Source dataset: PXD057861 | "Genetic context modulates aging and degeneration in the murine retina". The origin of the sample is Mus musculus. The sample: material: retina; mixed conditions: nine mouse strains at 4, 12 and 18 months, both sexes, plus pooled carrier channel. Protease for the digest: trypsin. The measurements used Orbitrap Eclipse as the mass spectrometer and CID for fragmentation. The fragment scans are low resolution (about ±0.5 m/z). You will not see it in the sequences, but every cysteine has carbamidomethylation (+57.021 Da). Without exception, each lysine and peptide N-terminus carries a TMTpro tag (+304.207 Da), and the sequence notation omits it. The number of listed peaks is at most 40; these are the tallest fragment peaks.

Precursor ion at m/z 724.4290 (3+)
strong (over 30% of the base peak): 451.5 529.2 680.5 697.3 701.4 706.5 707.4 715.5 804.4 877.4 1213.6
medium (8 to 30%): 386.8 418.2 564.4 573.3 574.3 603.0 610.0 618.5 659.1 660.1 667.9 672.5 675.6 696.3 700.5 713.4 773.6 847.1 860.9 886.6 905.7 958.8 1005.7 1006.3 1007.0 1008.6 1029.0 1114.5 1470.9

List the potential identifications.
LPEELLDVWAHLK, probability 0.99

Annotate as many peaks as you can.
451.5 y1; 564.4 y2; 701.4 y3; 386.8 y4^2+; 958.8 y5; 529.2 y6^2+; 877.4 y12^2+; 418.2 b1; 773.6 b4; 886.6 b5; 1114.5 b7; 1213.6 b8; 1470.9 b10; 804.4 b11^2+; 860.9 b12^2+

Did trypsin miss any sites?
None present.